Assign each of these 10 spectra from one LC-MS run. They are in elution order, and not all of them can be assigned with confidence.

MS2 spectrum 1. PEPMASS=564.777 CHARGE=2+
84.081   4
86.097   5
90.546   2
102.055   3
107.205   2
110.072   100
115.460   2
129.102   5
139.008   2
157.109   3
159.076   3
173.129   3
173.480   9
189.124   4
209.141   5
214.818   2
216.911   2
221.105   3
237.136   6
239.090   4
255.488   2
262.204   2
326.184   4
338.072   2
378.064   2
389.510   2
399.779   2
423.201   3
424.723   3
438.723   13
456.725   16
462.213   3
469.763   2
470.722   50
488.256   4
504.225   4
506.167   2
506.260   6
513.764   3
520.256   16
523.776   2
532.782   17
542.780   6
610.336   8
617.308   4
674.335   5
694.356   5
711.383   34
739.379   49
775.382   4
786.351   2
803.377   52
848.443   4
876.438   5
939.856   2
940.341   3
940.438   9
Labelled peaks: 189.124 [y2 +VA] | 326.184 [y3 +H] | 504.225 [b4] | 617.308 [b5 +I] | 674.335 [b6 +G] | 803.377 [b7 +E] | 940.438 [b8 +H] | 470.722 [b8 2+] | 520.256 [b9 2+ +V] | 610.336 [b6-CH4SO] | 739.379 [b7-CH4SO] | 786.351 [b7-NH3] | 876.438 [b8-CH4SO] | 462.213 [b8-NH3 2+] | 775.382 [a7] | 532.782 [p-CH4SO 2+] | 209.141 [int(HV-CO)] | 237.136 [int(HV)] | 423.201 [int(GEHV)] | 86.097 [Imm-L/I] | 102.055 [Imm-E] | 110.072 [Imm-H]
Candidates:
1. RM(ox)AEIGEHVA, probability 95%
Monoisotopic mass: 1127.5393 Da

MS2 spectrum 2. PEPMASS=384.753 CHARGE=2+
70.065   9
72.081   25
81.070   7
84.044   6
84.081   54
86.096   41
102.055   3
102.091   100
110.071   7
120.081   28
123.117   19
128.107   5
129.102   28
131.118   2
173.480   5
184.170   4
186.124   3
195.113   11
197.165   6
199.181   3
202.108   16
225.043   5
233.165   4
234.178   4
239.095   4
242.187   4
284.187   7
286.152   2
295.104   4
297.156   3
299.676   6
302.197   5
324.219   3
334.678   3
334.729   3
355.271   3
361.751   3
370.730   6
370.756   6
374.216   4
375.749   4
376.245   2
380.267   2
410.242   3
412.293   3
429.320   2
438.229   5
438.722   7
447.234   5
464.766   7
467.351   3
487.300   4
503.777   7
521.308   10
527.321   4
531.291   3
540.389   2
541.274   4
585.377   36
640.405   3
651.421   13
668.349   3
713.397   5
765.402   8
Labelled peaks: 527.321 [y6] | 640.405 [y7 +L] | 242.187 [b2 +KL] | 355.271 [b3 +L] | 412.293 [b4 +G] | 375.749 [p-H2O 2+] | 376.245 [p-NH3 2+] | 70.065 [Imm-P] | 84.081 [Imm-K-NH3] | 86.096 [Imm-L/I]
Candidates:
1. KLLGPAGL, probability 40%
2. other, probability 60%

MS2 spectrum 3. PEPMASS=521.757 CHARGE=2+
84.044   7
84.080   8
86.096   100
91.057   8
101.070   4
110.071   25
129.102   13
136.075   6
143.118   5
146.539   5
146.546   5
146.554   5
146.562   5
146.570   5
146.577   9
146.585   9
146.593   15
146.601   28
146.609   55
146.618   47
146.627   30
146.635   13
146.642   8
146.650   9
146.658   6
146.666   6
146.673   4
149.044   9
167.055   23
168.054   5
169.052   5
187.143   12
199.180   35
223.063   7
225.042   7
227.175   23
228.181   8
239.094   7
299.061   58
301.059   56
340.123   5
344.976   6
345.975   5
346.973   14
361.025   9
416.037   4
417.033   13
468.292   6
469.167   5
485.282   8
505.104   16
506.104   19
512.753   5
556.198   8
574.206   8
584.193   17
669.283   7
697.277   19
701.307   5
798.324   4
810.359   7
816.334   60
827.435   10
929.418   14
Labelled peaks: 701.307 [y6] | 816.334 [y7 +D] | 929.418 [y8 +L] | 227.175 [b2 +IL] | 810.359 [b7] | 798.324 [y7-H2O] | 199.180 [a2] | 512.753 [p-H2O 2+] | 340.123 [int(SDH)] | 469.167 [int(ESDH)] | 84.044 [Imm-E-H2O] | 86.096 [Imm-L/I] | 110.071 [Imm-H]
Candidates:
1. ILDESDHIT, probability 90%
Monoisotopic mass: 1041.4979 Da

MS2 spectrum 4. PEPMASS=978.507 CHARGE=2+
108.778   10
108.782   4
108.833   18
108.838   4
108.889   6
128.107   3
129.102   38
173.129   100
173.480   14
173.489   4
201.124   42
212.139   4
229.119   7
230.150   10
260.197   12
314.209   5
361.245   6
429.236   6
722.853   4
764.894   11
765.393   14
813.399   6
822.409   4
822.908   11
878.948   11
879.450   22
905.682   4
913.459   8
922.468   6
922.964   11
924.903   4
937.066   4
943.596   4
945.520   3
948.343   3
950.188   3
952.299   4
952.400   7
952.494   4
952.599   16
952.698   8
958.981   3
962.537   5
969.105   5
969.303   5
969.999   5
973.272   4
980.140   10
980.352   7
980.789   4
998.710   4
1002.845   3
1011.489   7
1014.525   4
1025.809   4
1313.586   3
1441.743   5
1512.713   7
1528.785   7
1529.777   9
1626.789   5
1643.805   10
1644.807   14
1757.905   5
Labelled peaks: no assignments
Candidates: no confident match

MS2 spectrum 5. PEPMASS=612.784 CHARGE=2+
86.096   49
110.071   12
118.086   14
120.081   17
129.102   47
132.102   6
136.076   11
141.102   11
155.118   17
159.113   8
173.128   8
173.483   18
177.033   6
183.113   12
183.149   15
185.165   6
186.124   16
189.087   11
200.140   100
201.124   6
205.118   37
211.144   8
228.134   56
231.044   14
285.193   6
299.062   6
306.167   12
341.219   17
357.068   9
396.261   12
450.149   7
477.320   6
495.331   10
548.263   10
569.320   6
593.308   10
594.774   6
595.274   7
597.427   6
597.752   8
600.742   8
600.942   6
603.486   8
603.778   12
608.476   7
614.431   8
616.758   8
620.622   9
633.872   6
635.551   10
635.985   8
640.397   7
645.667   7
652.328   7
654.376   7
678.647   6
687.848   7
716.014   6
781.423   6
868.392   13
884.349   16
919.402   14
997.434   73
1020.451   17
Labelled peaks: no assignments
Candidates: not identified

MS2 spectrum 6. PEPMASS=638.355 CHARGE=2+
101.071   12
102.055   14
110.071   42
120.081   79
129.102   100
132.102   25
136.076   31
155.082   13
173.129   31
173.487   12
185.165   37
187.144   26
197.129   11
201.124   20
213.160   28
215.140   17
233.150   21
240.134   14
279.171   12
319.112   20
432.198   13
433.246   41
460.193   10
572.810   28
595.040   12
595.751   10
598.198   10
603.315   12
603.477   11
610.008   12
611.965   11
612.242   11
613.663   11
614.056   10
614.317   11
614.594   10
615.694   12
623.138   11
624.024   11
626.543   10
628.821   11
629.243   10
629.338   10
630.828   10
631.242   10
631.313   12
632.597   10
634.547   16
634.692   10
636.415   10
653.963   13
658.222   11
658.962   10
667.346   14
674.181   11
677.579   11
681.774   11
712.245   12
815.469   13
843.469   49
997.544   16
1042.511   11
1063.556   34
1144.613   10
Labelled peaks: 132.102 [y1 +L] | 279.171 [y2 +F] | 433.246 [y4 +PG] | 1063.556 [y9] | 213.160 [b2 +VL] | 843.469 [b7] | 997.544 [b9 +PG] | 1144.613 [b10 +F] | 572.810 [b10 2+] | 185.165 [a2] | 815.469 [a7] | 102.055 [Imm-E] | 120.081 [Imm-F]
Candidates:
1. VLMEKELPGFL, probability 75%
2. other, probability 25%

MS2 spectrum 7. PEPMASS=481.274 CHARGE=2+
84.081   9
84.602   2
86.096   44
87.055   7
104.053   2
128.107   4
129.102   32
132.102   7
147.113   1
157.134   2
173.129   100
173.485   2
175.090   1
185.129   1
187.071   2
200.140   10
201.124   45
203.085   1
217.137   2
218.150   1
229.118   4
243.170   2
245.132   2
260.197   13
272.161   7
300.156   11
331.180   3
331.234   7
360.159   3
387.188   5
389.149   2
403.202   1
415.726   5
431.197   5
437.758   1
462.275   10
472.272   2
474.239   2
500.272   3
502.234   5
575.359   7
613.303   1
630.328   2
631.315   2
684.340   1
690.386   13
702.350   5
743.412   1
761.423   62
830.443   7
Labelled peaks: no assignments
Candidates: unassigned

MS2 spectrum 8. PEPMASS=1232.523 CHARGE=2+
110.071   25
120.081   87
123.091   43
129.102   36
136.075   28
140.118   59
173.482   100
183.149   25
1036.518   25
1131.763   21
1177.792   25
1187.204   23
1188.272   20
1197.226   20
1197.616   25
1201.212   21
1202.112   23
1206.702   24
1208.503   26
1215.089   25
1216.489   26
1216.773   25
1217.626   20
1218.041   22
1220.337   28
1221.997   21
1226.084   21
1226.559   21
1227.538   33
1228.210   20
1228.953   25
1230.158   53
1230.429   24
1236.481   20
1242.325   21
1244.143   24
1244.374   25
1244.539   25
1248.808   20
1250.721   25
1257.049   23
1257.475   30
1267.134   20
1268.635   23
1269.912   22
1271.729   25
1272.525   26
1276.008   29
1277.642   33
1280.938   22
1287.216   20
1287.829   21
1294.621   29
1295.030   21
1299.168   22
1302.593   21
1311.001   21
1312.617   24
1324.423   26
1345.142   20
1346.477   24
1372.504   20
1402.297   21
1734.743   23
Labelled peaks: no assignments
Candidates: no confident match

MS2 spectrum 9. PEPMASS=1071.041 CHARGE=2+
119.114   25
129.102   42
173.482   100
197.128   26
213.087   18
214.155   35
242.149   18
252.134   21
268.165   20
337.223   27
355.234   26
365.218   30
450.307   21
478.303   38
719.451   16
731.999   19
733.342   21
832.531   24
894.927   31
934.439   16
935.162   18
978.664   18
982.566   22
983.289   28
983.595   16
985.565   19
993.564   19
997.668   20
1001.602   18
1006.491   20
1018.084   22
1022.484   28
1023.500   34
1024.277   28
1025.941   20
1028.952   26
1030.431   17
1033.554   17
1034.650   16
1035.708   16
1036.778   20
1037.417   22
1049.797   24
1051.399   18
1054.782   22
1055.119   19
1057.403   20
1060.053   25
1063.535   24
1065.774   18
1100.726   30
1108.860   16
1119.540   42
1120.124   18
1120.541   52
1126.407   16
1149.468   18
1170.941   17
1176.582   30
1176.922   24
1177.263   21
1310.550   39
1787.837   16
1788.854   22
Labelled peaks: no assignments
Candidates: unidentified

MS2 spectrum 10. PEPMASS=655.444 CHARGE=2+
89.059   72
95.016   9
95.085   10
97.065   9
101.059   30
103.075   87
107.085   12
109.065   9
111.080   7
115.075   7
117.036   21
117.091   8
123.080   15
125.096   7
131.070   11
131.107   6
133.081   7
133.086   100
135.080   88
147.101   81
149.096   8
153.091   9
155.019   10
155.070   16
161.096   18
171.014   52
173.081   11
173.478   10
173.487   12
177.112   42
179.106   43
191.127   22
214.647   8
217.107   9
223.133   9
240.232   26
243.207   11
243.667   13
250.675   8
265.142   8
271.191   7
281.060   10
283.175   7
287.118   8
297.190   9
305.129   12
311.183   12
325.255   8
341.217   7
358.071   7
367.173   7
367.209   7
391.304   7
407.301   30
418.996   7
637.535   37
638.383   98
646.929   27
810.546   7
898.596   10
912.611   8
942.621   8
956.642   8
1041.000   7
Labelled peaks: no assignments
Candidates: unknown

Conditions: Sample organism: Homo sapiens. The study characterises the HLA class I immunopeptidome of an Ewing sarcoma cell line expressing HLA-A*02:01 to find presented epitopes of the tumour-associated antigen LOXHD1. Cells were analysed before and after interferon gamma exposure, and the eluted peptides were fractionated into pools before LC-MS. Sample details: run type: fraction series; strain: SK-N-MC expressing HLA-A*02:01; material: cells; health: Ewing sarcoma; treatment: interferon gamma; dose: 100 IU/mL; time: 24 h; extract: HLA class I peptides (bb7.2 immunoprecipitation); fraction: 3. Enzyme: none (no digestion step). Which instrument and fragmentation? Orbitrap Fusion and HCD.